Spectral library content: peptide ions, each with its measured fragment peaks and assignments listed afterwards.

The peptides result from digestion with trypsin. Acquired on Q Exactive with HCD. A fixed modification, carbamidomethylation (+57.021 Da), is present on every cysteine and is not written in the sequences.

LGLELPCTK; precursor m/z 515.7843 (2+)
Peak: 72.081 / 12
Peak: 84.045 / 2 = imm E-H2O
Peak: 84.081 / 4 = imm K-NH3
Peak: 86.097 / 100 = imm L/I
Peak: 87.056 / 1
Peak: 91.925 / 1
Peak: 100.112 / 3
Peak: 101.071 / 1
Peak: 102.055 / 3 = imm E
Peak: 102.092 / 2
Peak: 110.072 / 2
Peak: 115.087 / 1
Peak: 120.081 / 5
Peak: 123.117 / 1
Peak: 129.102 / 7 = y1-H2O
Peak: 130.086 / 1 = y1-NH3
Peak: 133.043 / 1 = imm C(cam)
Peak: 136.076 / 3
Peak: 143.118 / 8 = a2
Peak: 147.113 / 4 = y1
Peak: 171.113 / 12 = b2
Peak: 173.092 / 2
Peak: 173.128 / 5
Peak: 175.119 / 3
Peak: 183.113 / 1
Peak: 183.149 / 1
Peak: 185.165 / 4
Peak: 197.129 / 1
Peak: 199.180 / 2
Peak: 200.139 / 7
Peak: 201.123 / 3
Peak: 202.108 / 4
Peak: 215.139 / 4 = internal LE-CO
Peak: 228.134 / 2
Peak: 230.096 / 2 = internal PC-CO
Peak: 230.150 / 2 = y2-H2O
Peak: 239.175 / 2
Peak: 243.134 / 7 = internal LE
Peak: 248.161 / 3 = y2
Peak: 258.091 / 6 = internal PC
Peak: 268.129 / 2
Peak: 284.197 / 3 = b3
Peak: 300.155 / 5 = internal GLE
Peak: 359.139 / 3 = internal PCT
Peak: 408.191 / 3 = y3
Peak: 413.240 / 3 = b4
Peak: 450.716 / 1
Peak: 476.216 / 2
Peak: 476.712 / 2
Peak: 485.220 / 2
Peak: 485.721 / 2
Peak: 487.233 / 2 = y4-H2O
Peak: 493.208 / 2
Peak: 505.244 / 27 = y4
Peak: 506.733 / 3
Peak: 600.317 / 1 = y5-H2O
Peak: 618.328 / 9 = y5
Peak: 719.374 / 2
Peak: 729.363 / 2 = y6-H2O
Peak: 747.370 / 7 = y6
Peak: 804.461 / 1
Peak: 819.445 / 3
Peak: 860.454 / 2 = y7
Peak: 917.476 / 8 = y8
Conf.: very strong, 99%

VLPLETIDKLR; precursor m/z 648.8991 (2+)
Peak: 91.055 / 4
Peak: 101.071 / 7
Peak: 102.055 / 14 = imm E
Peak: 110.072 / 22
Peak: 120.081 / 24
Peak: 129.066 / 19
Peak: 129.102 / 26
Peak: 130.065 / 7
Peak: 130.086 / 10
Peak: 136.076 / 45
Peak: 143.118 / 10
Peak: 147.076 / 6
Peak: 147.113 / 13
Peak: 157.134 / 6
Peak: 159.092 / 38
Peak: 171.149 / 6
Peak: 175.119 / 16 = y1
Peak: 183.149 / 48
Peak: 185.165 / 38 = a2
Peak: 187.087 / 5
Peak: 189.087 / 5
Peak: 199.144 / 5
Peak: 199.181 / 6
Peak: 201.123 / 7
Peak: 207.113 / 15
Peak: 211.144 / 27
Peak: 213.160 / 13 = b2
Peak: 229.118 / 5
Peak: 235.108 / 9
Peak: 240.098 / 15
Peak: 241.082 / 5
Peak: 242.149 / 6
Peak: 246.135 / 5
Peak: 258.108 / 13
Peak: 272.175 / 8
Peak: 292.129 / 13
Peak: 310.176 / 6
Peak: 340.186 / 12 = internal PLE
Peak: 377.219 / 5
Peak: 416.298 / 17 = y3
Peak: 426.177 / 5
Peak: 428.749 / 5 = y7-H2O++
Peak: 437.754 / 6 = y7++
Peak: 494.295 / 10 = y8++
Peak: 531.323 / 5 = y4
Peak: 533.817 / 7 = y9-H2O++
Peak: 542.822 / 100 = y9++
Peak: 599.365 / 5 = y10++
Peak: 644.408 / 9 = y5
Peak: 686.349 / 5
Peak: 686.844 / 8
Peak: 730.339 / 5
Peak: 745.456 / 24 = y6
Peak: 794.336 / 8
Peak: 829.404 / 9
Peak: 856.491 / 4 = y7-H2O
Peak: 874.499 / 35 = y7
Peak: 893.403 / 10
Peak: 904.482 / 5
Peak: 987.584 / 16 = y8
Peak: 999.511 / 5
Peak: 1033.538 / 6
Peak: 1063.504 / 5
Peak: 1084.637 / 41 = y9
Conf.: very strong, 99%

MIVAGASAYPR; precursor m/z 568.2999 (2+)
Peak: 84.045 / 5
Peak: 84.081 / 3
Peak: 86.097 / 31 = imm L/I
Peak: 88.040 / 6
Peak: 102.055 / 12
Peak: 104.053 / 16 = imm M
Peak: 110.071 / 8
Peak: 129.102 / 3
Peak: 143.118 / 13
Peak: 156.102 / 5
Peak: 157.133 / 4
Peak: 159.076 / 3
Peak: 171.113 / 6
Peak: 172.115 / 23
Peak: 175.119 / 24 = y1
Peak: 183.113 / 33
Peak: 185.165 / 5
Peak: 187.071 / 7
Peak: 201.123 / 76
Peak: 209.139 / 5
Peak: 211.107 / 22
Peak: 213.160 / 4
Peak: 217.137 / 100 = a2
Peak: 228.134 / 5 = internal VAG
Peak: 229.118 / 8
Peak: 237.134 / 11
Peak: 245.131 / 44 = b2
Peak: 255.145 / 8 = y2-NH3
Peak: 255.661 / 11
Peak: 272.172 / 5 = y2
Peak: 274.187 / 9
Peak: 286.139 / 3
Peak: 300.155 / 5
Peak: 305.195 / 8
Peak: 326.134 / 31
Peak: 336.202 / 5
Peak: 344.145 / 13
Peak: 344.199 / 7 = b3
Peak: 361.737 / 4
Peak: 369.176 / 10
Peak: 373.255 / 15
Peak: 387.187 / 3
Peak: 397.171 / 21
Peak: 397.255 / 7
Peak: 415.181 / 13
Peak: 435.233 / 3 = y3
Peak: 454.769 / 7
Peak: 493.287 / 3
Peak: 504.303 / 4
Peak: 506.270 / 4 = y4
Peak: 510.257 / 5
Peak: 510.314 / 44
Peak: 536.282 / 3
Peak: 559.819 / 11
Peak: 593.302 / 9 = y5
Peak: 609.382 / 67
Peak: 635.350 / 3
Peak: 664.340 / 5 = y6
Peak: 721.361 / 34 = y7
Peak: 722.465 / 29
Peak: 792.398 / 36 = y8
Peak: 793.501 / 20
Peak: 891.466 / 34 = y9
Peak: 908.530 / 52
Conf.: very strong, 99%

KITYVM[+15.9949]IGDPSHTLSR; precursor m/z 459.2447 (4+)
Peak: 129.102 / 30
Peak: 136.076 / 20 = imm Y
Peak: 146.060 / 26
Peak: 157.097 / 6 = internal PS-CO
Peak: 166.086 / 5
Peak: 167.055 / 6
Peak: 169.134 / 12
Peak: 173.128 / 6 = internal LS-CO
Peak: 175.119 / 14 = y1
Peak: 183.149 / 6
Peak: 185.092 / 9 = internal PS
Peak: 187.144 / 6 = internal IT-CO
Peak: 197.128 / 6 = internal IT-H2O
Peak: 197.165 / 9
Peak: 200.139 / 8
Peak: 201.124 / 18 = internal LS
Peak: 204.134 / 8
Peak: 215.139 / 9 = internal IT
Peak: 225.043 / 11
Peak: 225.098 / 5 = internal SH
Peak: 229.118 / 18
Peak: 233.132 / 23
Peak: 237.123 / 18 = internal TY-CO
Peak: 239.095 / 11
Peak: 247.111 / 6 = internal VM[+15.9949]
Peak: 247.144 / 7
Peak: 262.151 / 9 = y2
Peak: 265.118 / 14 = internal TY
Peak: 286.140 / 6 = internal IGD
Peak: 298.169 / 16 = y5-H2O++
Peak: 299.062 / 12
Peak: 307.174 / 28 = y5++
Peak: 341.685 / 10 = y6-H2O++
Peak: 343.234 / 6 = b3
Peak: 350.690 / 12 = y6++
Peak: 355.682 / 6
Peak: 360.192 / 6
Peak: 364.186 / 9 = internal TYV
Peak: 369.178 / 6
Peak: 375.235 / 18 = y3
Peak: 390.211 / 27 = y7-H2O++
Peak: 399.217 / 100 = y7++
Peak: 456.730 / 10 = y8++
Peak: 463.264 / 10
Peak: 476.283 / 48 = y4
Peak: 478.303 / 10 = a4
Peak: 485.241 / 33 = y9++
Peak: 506.298 / 36 = b4
Peak: 535.266 / 7
Peak: 541.783 / 19 = y10++
Peak: 546.776 / 6
Peak: 574.789 / 6
Peak: 577.372 / 16 = a5
Peak: 588.335 / 7 = b5-NH3
Peak: 589.337 / 8
Peak: 605.366 / 46 = b5
Peak: 613.342 / 24 = y5
Peak: 682.360 / 6 = y6-H2O
Peak: 688.405 / 26 = b6-CH4SO
Peak: 690.394 / 7
Peak: 700.374 / 26 = y6
Peak: 752.401 / 10 = b6
Peak: 797.427 / 51 = y7
Peak: 969.473 / 13 = y9
Conf.: very strong, 99%

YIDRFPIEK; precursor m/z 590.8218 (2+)
Peak: 84.045 / 12 = imm E-H2O
Peak: 84.081 / 71 = imm K-NH3
Peak: 86.097 / 42 = imm L/I
Peak: 91.054 / 4
Peak: 101.108 / 6 = imm K
Peak: 102.055 / 20 = imm E
Peak: 110.071 / 39
Peak: 120.081 / 18 = imm F
Peak: 129.102 / 70 = y1-H2O
Peak: 130.086 / 67 = y1-NH3
Peak: 136.076 / 100 = imm Y
Peak: 143.118 / 4
Peak: 147.113 / 76 = y1
Peak: 171.149 / 7
Peak: 175.119 / 3
Peak: 183.149 / 5 = internal PI-CO
Peak: 209.103 / 4
Peak: 211.144 / 4 = internal PI
Peak: 222.123 / 3
Peak: 223.108 / 7
Peak: 235.107 / 34
Peak: 240.134 / 17
Peak: 241.118 / 5
Peak: 249.159 / 45 = a2
Peak: 258.144 / 55 = y2-H2O
Peak: 260.196 / 4
Peak: 263.102 / 16
Peak: 273.134 / 7
Peak: 276.155 / 27 = y2
Peak: 277.155 / 8 = b2
Peak: 301.129 / 7
Peak: 315.174 / 3
Peak: 334.182 / 11
Peak: 340.187 / 3 = internal PIE
Peak: 348.179 / 9 = b5++
Peak: 354.156 / 4
Peak: 362.169 / 4
Peak: 372.166 / 3
Peak: 382.708 / 9
Peak: 395.234 / 4 = y6++
Peak: 396.705 / 19 = b6++
Peak: 439.249 / 6
Peak: 454.521 / 3
Peak: 486.290 / 6 = y4
Peak: 509.289 / 5 = y8++
Peak: 548.282 / 17 = b4
Peak: 582.312 / 3 = precursor-NH3++
Peak: 601.345 / 3
Peak: 620.810 / 3
Peak: 656.330 / 5
Peak: 667.355 / 8 = a5
Peak: 695.350 / 35 = b5
Peak: 705.862 / 4
Peak: 758.382 / 7
Peak: 776.391 / 4
Peak: 789.461 / 4 = y6
Peak: 877.492 / 36 = a7
Peak: 887.458 / 5 = y7-NH3
Peak: 904.488 / 24 = y7
Peak: 905.487 / 41 = b7
Peak: 1006.534 / 14 = a8
Peak: 1017.573 / 7 = y8
Peak: 1034.529 / 26 = b8
Peak: 1052.542 / 3
Conf.: very strong, 99%